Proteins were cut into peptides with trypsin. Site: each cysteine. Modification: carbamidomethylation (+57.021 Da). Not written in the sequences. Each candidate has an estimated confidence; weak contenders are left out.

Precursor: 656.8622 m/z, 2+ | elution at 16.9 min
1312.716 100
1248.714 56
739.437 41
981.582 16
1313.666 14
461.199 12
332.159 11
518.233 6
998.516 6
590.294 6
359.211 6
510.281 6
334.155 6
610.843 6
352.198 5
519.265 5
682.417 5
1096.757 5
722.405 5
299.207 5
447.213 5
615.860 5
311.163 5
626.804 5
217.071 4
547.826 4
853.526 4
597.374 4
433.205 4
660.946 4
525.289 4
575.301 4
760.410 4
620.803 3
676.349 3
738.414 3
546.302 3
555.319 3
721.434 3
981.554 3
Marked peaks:
ion	m/z
y6	682.417
y7	739.437
y9	981.554
y10 2+	547.826
b3	332.159
b4	461.199
y7-NH3	722.405
b11-NH3 2+	575.301
a4	433.205
precursor	1312.716
internal LGK	299.207
Top candidate: M[Oxidation]AIELGKPVNPK
Estimated confidence: probable, 90%
Share of listed intensity explained: 48%
Cleavages seen: 5 of 11
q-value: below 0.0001
Observed mass: 1311.710 Da